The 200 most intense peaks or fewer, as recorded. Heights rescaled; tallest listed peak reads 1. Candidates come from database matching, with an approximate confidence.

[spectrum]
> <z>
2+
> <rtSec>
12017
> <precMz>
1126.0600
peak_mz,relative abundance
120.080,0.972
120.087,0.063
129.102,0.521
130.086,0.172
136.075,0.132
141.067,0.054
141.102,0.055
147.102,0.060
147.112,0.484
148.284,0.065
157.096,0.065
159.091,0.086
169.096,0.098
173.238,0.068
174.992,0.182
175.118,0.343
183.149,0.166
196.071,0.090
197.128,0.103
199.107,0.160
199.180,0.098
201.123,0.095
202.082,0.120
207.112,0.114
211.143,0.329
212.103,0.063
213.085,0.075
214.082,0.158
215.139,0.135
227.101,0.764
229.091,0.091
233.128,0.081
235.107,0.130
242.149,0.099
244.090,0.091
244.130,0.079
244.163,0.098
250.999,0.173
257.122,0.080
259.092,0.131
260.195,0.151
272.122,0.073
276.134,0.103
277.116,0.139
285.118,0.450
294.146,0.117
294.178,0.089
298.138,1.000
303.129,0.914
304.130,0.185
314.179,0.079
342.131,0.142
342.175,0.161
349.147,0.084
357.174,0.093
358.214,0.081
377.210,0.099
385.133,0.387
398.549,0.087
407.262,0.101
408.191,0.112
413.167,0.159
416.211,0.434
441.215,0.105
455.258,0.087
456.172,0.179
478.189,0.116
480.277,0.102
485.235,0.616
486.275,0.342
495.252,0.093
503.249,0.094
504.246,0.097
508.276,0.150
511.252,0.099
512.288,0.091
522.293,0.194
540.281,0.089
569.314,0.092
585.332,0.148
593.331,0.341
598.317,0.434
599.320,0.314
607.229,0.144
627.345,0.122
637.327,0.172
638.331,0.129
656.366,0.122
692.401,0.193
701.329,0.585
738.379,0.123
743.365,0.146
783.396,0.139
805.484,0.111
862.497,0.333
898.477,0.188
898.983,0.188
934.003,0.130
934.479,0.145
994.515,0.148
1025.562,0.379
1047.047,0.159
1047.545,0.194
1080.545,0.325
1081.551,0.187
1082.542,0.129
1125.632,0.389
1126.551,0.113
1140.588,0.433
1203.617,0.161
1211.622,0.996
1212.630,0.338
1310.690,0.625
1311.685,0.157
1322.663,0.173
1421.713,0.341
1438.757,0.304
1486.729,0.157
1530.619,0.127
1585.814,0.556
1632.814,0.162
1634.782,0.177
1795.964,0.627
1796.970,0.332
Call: (+43.01)-DPEAPIFQVADYGIVADLFK
Confidence: 0.99
Modifications: carbamylation on the N-terminus | Calculated monoisotopic mass: 2250.1209 Da | Error: -6.8 ppm | Share of listed intensity explained: 43% | Protein's organism: Homo sapiens | Residues whose order the peaks leave open: P2-E3, P5-I6
Identified fragments:
  120.080 imm(F)
  129.102 y1-H2O
  130.086 y1-NH3
  136.075 imm(Y)
  147.112 y1
  294.178 y2
  298.138 int(PEA)
  358.214 int(PIF)
  385.133 b3
  407.262 y3
  456.172 b4
  508.276 int(PEAPI)
  522.293 y4
  593.331 y5
  692.401 y6
  805.484 y7
  862.497 y8
  898.477 y16++
  898.983 y16++ isotope
  934.003 y17++
  1025.562 y9
  1047.047 y19++
  1047.545 y19++ isotope
  1140.588 y10
  1211.622 y11
  1212.630 y11 isotope
  1310.690 y12
  1311.685 y12 isotope
  1421.713 y13-NH3
  1438.757 y13
  1585.814 y14
  1795.964 y16
  1796.970 y16 isotope

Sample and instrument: The material is from Homo sapiens. The sample: run type: fraction series; strain: HEK293; material: cells; dose: 1 mg peptide; fraction: 01. The sample was digested using trypsin. Peptide fragmentation: HCD.